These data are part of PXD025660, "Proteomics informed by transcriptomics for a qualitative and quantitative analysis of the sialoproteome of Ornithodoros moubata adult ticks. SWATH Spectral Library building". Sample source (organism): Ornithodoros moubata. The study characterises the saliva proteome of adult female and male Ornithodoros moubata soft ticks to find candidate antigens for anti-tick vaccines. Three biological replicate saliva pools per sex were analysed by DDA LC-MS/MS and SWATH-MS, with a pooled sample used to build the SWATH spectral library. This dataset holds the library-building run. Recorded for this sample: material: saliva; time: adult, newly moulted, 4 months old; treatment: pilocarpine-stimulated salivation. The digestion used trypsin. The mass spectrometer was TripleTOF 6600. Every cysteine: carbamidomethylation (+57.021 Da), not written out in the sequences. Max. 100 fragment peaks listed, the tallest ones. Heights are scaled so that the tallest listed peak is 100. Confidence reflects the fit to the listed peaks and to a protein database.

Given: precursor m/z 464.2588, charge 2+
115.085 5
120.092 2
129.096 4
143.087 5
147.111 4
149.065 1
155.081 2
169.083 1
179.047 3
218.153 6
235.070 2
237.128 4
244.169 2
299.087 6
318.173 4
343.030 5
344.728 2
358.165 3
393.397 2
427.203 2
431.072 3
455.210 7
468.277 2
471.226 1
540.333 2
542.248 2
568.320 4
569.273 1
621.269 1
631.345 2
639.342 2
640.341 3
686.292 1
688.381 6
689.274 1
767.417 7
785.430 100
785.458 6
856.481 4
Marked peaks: 115.085: a2, 147.111: y1, 155.081: int. PG, 218.153: y2, 455.210: int. PGYH, 468.277: y4, 631.345: y5, 688.381: y6, 785.430: y7, 856.481: y8
Potential peptides:
1. AAPGYHIAK 0.99
Precursor error: +6.1 ppm
Explained intensity: 62%
Cleavages seen: 7 of 8
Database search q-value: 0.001
Stretches of unproven order: H6-I7